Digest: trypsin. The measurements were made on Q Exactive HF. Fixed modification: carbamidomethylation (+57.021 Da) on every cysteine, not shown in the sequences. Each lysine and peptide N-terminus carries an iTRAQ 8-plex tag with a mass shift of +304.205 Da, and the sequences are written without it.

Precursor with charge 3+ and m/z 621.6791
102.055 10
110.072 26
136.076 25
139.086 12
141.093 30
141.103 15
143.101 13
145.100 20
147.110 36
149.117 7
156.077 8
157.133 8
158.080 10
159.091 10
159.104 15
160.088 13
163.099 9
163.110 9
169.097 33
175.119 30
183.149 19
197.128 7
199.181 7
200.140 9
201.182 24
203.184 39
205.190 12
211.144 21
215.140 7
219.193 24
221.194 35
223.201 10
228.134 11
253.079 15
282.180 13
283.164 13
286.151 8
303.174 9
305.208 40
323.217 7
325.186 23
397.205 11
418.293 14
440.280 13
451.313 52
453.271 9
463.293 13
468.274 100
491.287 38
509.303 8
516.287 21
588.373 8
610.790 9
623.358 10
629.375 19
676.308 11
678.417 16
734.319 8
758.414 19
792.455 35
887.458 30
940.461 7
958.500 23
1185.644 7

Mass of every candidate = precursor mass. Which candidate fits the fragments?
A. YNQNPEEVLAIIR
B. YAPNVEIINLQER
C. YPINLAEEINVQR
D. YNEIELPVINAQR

Best fit: C
Matched b and y fragment ions: 2 for A, 2 for B, 11 for C and 3 for D.

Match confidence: 99%
Annotated peaks: 102.055 -> imm E; 136.076 -> imm Y; 175.119 -> y1; 286.151 -> y2-NH3; 303.174 -> y2; 325.186 -> internal-PIN; 440.280 -> a1; 468.274 -> b1; 516.287 -> y4; 629.375 -> y5; 678.417 -> b3; 758.414 -> y6; 792.455 -> b4; 887.458 -> y7; 958.500 -> y8; 1185.644 -> y10